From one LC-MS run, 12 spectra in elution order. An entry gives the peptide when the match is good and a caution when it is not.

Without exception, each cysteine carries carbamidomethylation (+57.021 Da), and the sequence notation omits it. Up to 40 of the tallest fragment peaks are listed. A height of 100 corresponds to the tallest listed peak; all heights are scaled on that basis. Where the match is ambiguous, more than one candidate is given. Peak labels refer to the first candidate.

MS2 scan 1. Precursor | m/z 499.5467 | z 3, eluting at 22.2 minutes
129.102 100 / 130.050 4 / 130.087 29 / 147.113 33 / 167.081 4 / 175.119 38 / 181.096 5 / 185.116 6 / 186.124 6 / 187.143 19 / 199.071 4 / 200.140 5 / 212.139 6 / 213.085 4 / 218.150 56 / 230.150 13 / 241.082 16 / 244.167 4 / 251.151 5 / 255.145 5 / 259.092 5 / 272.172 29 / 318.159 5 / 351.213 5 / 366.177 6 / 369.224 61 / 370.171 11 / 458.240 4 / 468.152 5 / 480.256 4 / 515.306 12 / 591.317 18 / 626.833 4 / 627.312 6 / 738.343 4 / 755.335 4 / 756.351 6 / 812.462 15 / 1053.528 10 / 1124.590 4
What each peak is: 175.119 = y1; 272.172 = y2; 369.224 = y3; 185.116 = y3²⁺; 627.312 = y5; 756.351 = y6; 230.150 = b2; 255.145 = y2-NH3; 351.213 = y3-H2O; 480.256 = y4-H2O; 738.343 = y6-H2O; 212.139 = b2-H2O
Putative peptide: KTSQS[+79.9663]EEEEPPR
ID confidence: tentative, 60%
Other contenders: KTS[+79.9663]QSEEEEPPR [speculative, 35%]
Localization is not certain.
Taxon: Mus musculus
Observed mass: 1495.618 Da

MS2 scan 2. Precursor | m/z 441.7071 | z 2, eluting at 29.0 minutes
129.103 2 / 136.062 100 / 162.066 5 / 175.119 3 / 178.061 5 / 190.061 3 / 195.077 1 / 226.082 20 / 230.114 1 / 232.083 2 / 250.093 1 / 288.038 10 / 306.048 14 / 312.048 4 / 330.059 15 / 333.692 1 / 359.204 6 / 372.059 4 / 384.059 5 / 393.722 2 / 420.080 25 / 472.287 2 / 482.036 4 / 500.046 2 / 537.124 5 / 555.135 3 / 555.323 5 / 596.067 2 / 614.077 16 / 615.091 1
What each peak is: 175.119 = y1; 359.204 = y3; 472.287 = y4; 230.114 = b2; 555.323 = y5-H3PO4
Putative peptide: TQT[+79.9663]LPSR
ID confidence: good, 85%
Other contenders: nothing close
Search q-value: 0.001
Taxon: Mus musculus
Observed mass: 881.400 Da

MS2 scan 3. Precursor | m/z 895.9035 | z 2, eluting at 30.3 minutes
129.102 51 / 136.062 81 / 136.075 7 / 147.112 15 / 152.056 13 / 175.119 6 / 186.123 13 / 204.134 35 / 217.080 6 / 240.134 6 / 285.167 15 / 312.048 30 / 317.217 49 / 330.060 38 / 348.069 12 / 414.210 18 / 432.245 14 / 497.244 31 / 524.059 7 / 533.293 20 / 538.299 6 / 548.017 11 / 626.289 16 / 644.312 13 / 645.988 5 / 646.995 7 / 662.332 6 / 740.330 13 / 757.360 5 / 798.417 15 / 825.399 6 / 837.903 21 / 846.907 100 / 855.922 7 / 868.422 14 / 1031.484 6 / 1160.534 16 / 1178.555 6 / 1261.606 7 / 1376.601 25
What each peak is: 147.112 = y1; 204.134 = y2; 317.217 = y3; 432.245 = y4; 533.293 = y5; 662.332 = y6; 825.399 = y7; 285.167 = b2; 414.210 = b3; 129.102 = y1-H2O; 186.123 = y2-H2O; 497.244 = b4-H3PO4; 626.289 = b5-H3PO4; 740.330 = b6-H3PO4; 868.422 = b7-H3PO4; 1031.484 = b8-H3PO4; 1160.534 = b9-H3PO4; 1376.601 = b11-H3PO4; 846.907 = parent-H3PO4²⁺; 217.080 = int TD; 136.075 = imm. Y
Putative peptide: RQET[+79.9663]ENKYETDLGK
ID confidence: firm, 99%
Other contenders: nothing close
Taxon: Mus musculus
Observed mass: 1789.792 Da

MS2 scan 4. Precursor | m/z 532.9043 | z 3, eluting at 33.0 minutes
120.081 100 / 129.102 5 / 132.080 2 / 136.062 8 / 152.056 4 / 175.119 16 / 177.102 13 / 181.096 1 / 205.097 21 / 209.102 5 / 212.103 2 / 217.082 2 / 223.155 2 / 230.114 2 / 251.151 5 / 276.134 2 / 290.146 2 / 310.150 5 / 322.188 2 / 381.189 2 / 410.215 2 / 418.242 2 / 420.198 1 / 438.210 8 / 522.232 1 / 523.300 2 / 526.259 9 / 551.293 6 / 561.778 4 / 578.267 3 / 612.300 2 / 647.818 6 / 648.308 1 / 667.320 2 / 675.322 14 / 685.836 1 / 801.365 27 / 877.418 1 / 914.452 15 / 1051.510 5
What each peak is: 175.119 = y1; 290.146 = y2; 418.242 = y3; 578.267 = y4; 675.322 = y5; 205.097 = b2; 276.134 = b3; 801.365 = y7-H3PO4; 914.452 = y8-H3PO4; 1051.510 = y9-H3PO4; 526.259 = y9-H3PO4²⁺; 561.778 = y10-H3PO4²⁺; 612.300 = y11-H3PO4²⁺; 647.818 = y12-H3PO4²⁺; 177.102 = a2; 209.102 = int AH; 212.103 = int GAT-H2O; 223.155 = int HL-CO; 230.114 = int GAT; 251.151 = int HL; 310.150 = int TAH; 322.188 = int AHL; 381.189 = int ATAH; 120.081 = imm. F
Putative peptide: FGATAHLGS[+79.9663]PCKDR
ID confidence: firm, 99%
Other contenders: nothing close
Taxon: Mus musculus
Observed mass: 1595.691 Da

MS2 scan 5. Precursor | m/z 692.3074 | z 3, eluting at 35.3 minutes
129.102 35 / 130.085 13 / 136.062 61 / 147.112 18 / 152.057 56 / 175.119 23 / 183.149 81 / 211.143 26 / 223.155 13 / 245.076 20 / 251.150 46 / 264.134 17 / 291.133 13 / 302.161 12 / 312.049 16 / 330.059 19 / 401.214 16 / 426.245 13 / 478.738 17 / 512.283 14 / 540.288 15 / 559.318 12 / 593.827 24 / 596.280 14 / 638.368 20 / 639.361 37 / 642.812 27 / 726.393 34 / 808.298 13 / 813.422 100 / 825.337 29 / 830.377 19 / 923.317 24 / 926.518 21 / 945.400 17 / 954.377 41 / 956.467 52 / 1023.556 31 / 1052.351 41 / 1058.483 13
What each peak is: 147.112 = y1; 426.245 = y4; 540.288 = y5; 639.361 = y6; 726.393 = y7; 813.422 = y8; 926.518 = y9; 1023.556 = y10; 512.283 = y10²⁺; 251.150 = b2; 808.298 = b7; 923.317 = b8; 1052.351 = b9; 825.337 = b15²⁺; 129.102 = y1-H2O; 130.085 = y1-NH3; 954.377 = b9-H3PO4; 223.155 = a2; 183.149 = int PL-CO; 211.143 = int PL; 245.076 = int DE
Putative peptide: HLS[+79.9663]STSDDEPLSSVNHAAK
ID confidence: speculative, 35%
Other contenders: HLSS[+79.9663]TSDDEPLSSVNHAAK [speculative, 35%]; HLSSTS[+79.9663]DDEPLSSVNHAAK [speculative, 20%]; HLSST[+79.9663]SDDEPLSSVNHAAK [speculative, 10%]
Localization is not certain.
Taxon: Mus musculus
Observed mass: 2073.900 Da

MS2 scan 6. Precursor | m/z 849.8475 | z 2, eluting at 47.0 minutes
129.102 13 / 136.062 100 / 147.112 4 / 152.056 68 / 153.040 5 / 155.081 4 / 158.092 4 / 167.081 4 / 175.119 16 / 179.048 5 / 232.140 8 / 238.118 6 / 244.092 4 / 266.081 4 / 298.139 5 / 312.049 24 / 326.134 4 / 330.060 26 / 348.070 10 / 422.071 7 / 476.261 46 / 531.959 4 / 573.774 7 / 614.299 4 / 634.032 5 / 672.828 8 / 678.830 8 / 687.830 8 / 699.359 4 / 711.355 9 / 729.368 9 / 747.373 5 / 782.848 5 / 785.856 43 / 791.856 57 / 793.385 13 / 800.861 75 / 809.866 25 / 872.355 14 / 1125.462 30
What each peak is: 175.119 = y1; 232.140 = y2; 476.261 = y4; 326.134 = b3; 872.355 = b7; 158.092 = y1-NH3; 729.368 = y7-H3PO4; 573.774 = y10-H3PO4²⁺; 687.830 = y12-H3PO4²⁺; 1125.462 = b10-H3PO4; 298.139 = a3; 800.861 = parent-H3PO4²⁺
Putative peptide: [-17.0265]-QDVETCRPSS[+79.9663]PFGR
ID confidence: good, 90%
Other contenders: [-17.0265]-QDVETCRPS[+79.9663]SPFGR [speculative, 5%]
Localization is not certain.
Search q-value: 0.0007
Taxon: Mus musculus
Observed mass: 1697.680 Da

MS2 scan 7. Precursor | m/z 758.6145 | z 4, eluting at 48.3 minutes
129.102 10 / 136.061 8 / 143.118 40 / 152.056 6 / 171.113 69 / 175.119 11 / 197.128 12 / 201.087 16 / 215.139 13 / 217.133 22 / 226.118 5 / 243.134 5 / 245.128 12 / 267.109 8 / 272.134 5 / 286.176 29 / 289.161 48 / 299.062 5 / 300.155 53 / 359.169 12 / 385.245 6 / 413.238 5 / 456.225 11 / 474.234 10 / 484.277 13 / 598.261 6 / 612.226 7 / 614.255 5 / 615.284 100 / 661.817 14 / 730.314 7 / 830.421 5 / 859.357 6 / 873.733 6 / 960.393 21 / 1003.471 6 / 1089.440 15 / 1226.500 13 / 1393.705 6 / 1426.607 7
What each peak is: 175.119 = y1; 289.161 = y2; 615.284 = y5; 730.314 = y6; 859.357 = y7; 960.393 = y8; 1089.440 = y9; 1226.500 = y10; 1426.607 = y12; 873.733 = y22³⁺; 171.113 = b2; 300.155 = b3; 413.238 = b4; 272.134 = y2-NH3; 598.261 = y5-NH3; 143.118 = a2; 385.245 = a4; 201.087 = int AE; 215.139 = int EI-CO; 217.133 = int PF-CO; 243.134 = int EI; 245.128 = int PF; 267.109 = int HE; 359.169 = int PFN
Putative peptide: VAEIPFNSTNKYQLSIHETEDPNDNR
ID confidence: good, 90%
Other contenders: nothing close
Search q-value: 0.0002
Taxon: Mus musculus
Observed mass: 3030.429 Da

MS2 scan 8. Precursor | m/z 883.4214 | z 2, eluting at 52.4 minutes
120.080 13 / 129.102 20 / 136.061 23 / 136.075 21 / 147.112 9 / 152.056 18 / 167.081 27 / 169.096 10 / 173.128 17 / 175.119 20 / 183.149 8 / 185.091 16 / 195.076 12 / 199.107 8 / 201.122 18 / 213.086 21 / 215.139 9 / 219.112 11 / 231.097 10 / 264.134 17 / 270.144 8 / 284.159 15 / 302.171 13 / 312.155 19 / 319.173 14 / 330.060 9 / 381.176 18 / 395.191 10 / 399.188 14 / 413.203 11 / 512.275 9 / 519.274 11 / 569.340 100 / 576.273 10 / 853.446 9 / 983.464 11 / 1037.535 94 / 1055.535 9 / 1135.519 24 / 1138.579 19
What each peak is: 175.119 = y1; 569.340 = y5; 1135.519 = y11; 231.097 = b2; 853.446 = y9-H3PO4; 1037.535 = y11-H3PO4; 519.274 = y11-H3PO4²⁺; 1138.579 = y12-H3PO4; 213.086 = b2-H2O; 312.155 = b3-H2O; 399.188 = b4-H2O; 512.275 = b5-H2O; 302.171 = a3; 167.081 = int PS-H2O; 173.128 = int TV-CO; 185.091 = int PS; 199.107 = int TP; 201.122 = int TV; 215.139 = int LT
Putative peptide: ETVSLTPSGSAS[+79.9663]PPSLR
ID confidence: fair, 65%
Other contenders: ETVSLTPSGS[+79.9663]ASPPSLR [speculative, 20%]
Localization is not certain.
Taxon: Mus musculus
Observed mass: 1764.828 Da

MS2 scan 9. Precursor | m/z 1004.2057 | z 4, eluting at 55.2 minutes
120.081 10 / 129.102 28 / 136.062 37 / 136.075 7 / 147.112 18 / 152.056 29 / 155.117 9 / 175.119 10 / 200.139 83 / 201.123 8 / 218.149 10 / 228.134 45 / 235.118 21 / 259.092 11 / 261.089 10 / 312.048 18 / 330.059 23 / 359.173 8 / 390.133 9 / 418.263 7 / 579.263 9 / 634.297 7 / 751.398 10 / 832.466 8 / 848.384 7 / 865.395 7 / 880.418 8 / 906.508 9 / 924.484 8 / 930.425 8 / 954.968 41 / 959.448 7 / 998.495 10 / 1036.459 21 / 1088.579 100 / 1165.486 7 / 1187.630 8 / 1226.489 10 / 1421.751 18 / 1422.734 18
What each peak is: 147.112 = y1; 218.149 = y2; 418.263 = y4; 1088.579 = y10; 1187.630 = y11; 1421.751 = y13; 954.968 = y18²⁺; 998.495 = y19²⁺; 228.134 = b2; 359.173 = b3; 959.448 = b8; 129.102 = y1-H2O; 201.123 = y2-NH3; 200.139 = a2; 235.118 = int PH; 259.092 = int EE; 261.089 = int EM; 390.133 = int EME; 120.081 = imm. F
Putative peptide: NIMTQQKDS[+79.9663]FEMEEVQSTEGEAPHVPATCQLSLAK
ID confidence: fair, 65%
Other contenders: NIMT[+79.9663]QQKDSFEMEEVQSTEGEAPHVPATCQLSLAK [speculative, 10%]; NIMTQQKDSFEMEEVQS[+79.9663]TEGEAPHVPATCQLSLAK [speculative, 10%]
Localization is not certain.
Taxon: Mus musculus
Observed mass: 4012.794 Da

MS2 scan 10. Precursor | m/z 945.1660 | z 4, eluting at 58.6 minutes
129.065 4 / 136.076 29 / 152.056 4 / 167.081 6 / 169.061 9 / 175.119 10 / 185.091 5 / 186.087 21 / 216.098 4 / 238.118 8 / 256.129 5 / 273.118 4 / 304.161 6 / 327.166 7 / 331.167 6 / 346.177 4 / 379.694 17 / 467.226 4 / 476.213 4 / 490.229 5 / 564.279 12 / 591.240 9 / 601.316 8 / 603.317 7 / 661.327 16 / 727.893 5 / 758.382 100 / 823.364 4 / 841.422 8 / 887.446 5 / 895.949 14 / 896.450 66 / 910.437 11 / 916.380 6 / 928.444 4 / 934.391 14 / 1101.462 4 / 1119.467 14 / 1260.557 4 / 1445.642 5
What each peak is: 175.119 = y1; 304.161 = y2; 467.226 = y3; 564.279 = y4; 661.327 = y5; 331.167 = y5²⁺; 758.382 = y6; 379.694 = y6²⁺; 186.087 = b2; 934.391 = b10; 1119.467 = b12; 1445.642 = b16; 841.422 = y7-H3PO4; 928.444 = y8-H3PO4; 169.061 = b2-NH3; 916.380 = b10-H2O; 1101.462 = b12-H2O; 129.065 = int GA; 167.081 = int PS-H2O; 185.091 = int PS; 216.098 = int SQ; 238.118 = int PSA-H2O; 256.129 = int PSA; 273.118 = int SQG; 327.166 = int PSAA; 476.213 = int PGSAY; 490.229 = int PSAAY; 591.240 = int PGSAYD; 603.317 = int PSAAYL; 136.076 = imm. Y
Putative peptide: GQPGSAYDGTGQPSAAYLSMSQGAVANANST[+79.9663]PPPYER
ID confidence: fair, 80%
Other contenders: GQPGSAYDGTGQPSAAYLSMSQGAVANANS[+79.9663]TPPPYER [speculative, 10%]
Localization is not certain.
Taxon: Mus musculus
Observed mass: 3776.635 Da

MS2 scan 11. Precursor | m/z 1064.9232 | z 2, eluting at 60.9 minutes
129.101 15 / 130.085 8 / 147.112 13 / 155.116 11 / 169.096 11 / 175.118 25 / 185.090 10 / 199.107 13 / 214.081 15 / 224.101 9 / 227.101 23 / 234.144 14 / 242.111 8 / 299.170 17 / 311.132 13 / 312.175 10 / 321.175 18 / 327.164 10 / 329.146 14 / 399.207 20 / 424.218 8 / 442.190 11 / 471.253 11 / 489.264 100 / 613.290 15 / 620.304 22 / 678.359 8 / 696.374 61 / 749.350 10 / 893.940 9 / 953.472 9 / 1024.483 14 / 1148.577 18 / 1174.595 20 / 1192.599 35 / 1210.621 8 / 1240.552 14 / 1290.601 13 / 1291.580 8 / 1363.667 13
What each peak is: 147.112 = y1; 234.144 = y2; 321.175 = y3; 489.264 = y5; 620.304 = y6; 749.350 = y7; 1024.483 = y9; 1240.552 = y11; 129.101 = y1-H2O; 130.085 = y1-NH3; 471.253 = y5-H2O; 214.081 = b3-H3PO4; 327.164 = b4-H3PO4; 442.190 = b5-H3PO4
Putative peptide: SGS[+79.9663]IDDSFTDFQEMPASSK
ID confidence: tentative, 55%
Other contenders: SGSIDDS[+79.9663]FTDFQEMPASSK [speculative, 25%]; S[+79.9663]GSIDDSFTDFQEMPASSK [speculative, 15%]
Localization is not certain.
Taxon: Mus musculus
Observed mass: 2127.832 Da

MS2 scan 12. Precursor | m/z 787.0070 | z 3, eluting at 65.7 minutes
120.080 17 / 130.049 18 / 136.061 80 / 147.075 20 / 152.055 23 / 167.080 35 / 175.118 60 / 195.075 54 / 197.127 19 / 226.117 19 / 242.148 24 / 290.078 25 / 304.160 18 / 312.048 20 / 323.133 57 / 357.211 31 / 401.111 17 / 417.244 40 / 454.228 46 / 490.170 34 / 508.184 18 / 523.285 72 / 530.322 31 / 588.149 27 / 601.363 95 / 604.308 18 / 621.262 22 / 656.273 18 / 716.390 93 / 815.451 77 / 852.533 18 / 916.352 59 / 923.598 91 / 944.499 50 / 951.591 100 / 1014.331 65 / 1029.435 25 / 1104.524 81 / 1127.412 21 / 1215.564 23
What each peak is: 175.118 = y1; 304.160 = y2; 417.244 = y3; 530.322 = y4; 601.363 = y5; 716.390 = y6; 815.451 = y7; 944.499 = y8; 1104.524 = y9; 1014.331 = b8; 1127.412 = b9; 1215.564 = y10-NH3; 656.273 = b6-H3PO4; 916.352 = b8-H3PO4; 1029.435 = b9-H3PO4; 242.148 = int IQ; 290.078 = int CE
Putative peptide: SNDRNS[+79.9663]MEIQCEVDALLER
ID confidence: tentative, 55%
Other contenders: S[+79.9663]NDRNSMEIQCEVDALLER [tentative, 45%]
Localization is not certain.
Taxon: Mus musculus
Observed mass: 2357.999 Da

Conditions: Organism(s): Mus musculus. The study tests whether the Src inhibitor peptide TAT-Cx43266-283 acts against lung cancer brain metastasis, using cancer stem cells from the murine LLC lung cancer line in vitro and as intracranial implants in immunocompetent mice. Phosphoproteomics of cells or brain tumour tissue was used to find signalling pathways changed by the peptide. Experimental condition: extract: phosphopeptides (titanium dioxide enrichment). Proteins were digested with trypsin. The experiment used Q Exactive as its mass spectrometer.